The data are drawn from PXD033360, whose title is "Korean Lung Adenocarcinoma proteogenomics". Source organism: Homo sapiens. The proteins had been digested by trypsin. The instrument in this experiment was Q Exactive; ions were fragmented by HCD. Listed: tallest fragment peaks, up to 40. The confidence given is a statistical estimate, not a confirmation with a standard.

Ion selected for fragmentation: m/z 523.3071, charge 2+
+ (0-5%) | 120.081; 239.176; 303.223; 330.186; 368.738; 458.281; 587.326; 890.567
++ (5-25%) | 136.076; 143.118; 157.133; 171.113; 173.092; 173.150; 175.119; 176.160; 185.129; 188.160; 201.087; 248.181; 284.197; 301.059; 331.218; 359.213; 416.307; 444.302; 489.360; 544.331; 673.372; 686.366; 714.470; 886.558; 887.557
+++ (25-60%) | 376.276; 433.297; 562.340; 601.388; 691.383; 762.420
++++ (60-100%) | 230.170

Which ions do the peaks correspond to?
376.276 is y1 | 433.297 is y2 | 562.340 is y3 | 691.383 is y4 | 762.420 is y5 | 171.113 is b2 | 284.197 is b3 | 544.331 is y3-H2O | 673.372 is y4-H2O | 143.118 is a2 | 157.133 is int(IA-CO) | 173.092 is int(AE-CO) | 185.129 is int(IA) | 201.087 is int(AE) | 230.170 is cleaved tag

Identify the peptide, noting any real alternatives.
GLIAEEGK(tmt)
Confidence in the match: firm

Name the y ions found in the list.
y1, y2, y3, y4 and y5.

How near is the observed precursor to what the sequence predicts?
Expected m/z 523.3082; deviation -2.1 ppm.

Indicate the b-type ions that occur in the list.
b2 and b3.

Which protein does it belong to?
TBC1 domain family member 8B (TBC1D8B, Q0IIM8), residues 121 to 128.